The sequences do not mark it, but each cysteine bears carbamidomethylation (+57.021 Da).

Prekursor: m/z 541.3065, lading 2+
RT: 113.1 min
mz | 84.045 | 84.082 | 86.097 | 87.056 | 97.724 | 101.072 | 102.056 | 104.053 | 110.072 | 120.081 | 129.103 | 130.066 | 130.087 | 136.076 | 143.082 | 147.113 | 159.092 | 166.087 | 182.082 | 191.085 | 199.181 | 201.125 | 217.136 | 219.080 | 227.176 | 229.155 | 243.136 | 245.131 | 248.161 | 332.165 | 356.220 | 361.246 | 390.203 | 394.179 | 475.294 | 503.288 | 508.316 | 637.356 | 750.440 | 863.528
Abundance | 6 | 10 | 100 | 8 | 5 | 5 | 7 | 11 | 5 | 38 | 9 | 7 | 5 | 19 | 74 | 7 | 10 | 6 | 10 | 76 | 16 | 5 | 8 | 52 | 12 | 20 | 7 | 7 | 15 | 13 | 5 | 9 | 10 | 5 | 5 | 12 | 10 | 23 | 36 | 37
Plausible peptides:
* SMLLEFITK	99%
Modified residues: none
Molecular formula: C50H84N10O14S
Cleavages seen: 7 of 8
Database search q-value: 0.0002
Neutral mass: 1080.598 Da
Peak assignments:
m/z 84.05: Imm-E-H2O
m/z 84.08: Imm-K-NH3
m/z 86.10: Imm-L/I
m/z 102.06: Imm-E
m/z 104.05: Imm-M
m/z 120.08: Imm-F
m/z 129.10: y1-H2O
m/z 130.09: y1-NH3
m/z 147.11: y1
m/z 191.09: a2
m/z 199.18: internal-LL-CO
m/z 217.14: internal-ML-CO
m/z 219.08: b2
m/z 227.18: internal-LL
m/z 243.14: internal-LE
m/z 245.13: internal-ML
m/z 248.16: y2
m/z 332.17: b3
m/z 356.22: internal-LLE
m/z 361.25: y3
m/z 390.20: internal-LEF
m/z 503.29: internal-LLEF
m/z 508.32: y4
m/z 637.36: y5
m/z 750.44: y6
m/z 863.53: y7

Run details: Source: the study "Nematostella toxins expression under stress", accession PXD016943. The biological source of the sample is Nematostella vectensis. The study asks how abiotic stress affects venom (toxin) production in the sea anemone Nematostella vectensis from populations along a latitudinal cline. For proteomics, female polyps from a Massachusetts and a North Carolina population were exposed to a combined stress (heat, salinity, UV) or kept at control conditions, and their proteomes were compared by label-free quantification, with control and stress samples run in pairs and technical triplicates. Sample conditions: material: whole polyps (3 females pooled); strain: North Carolina population; treatment: control (20 °C, normal conditions). The digesting enzyme was trypsin. Instrument: Q Exactive, HCD.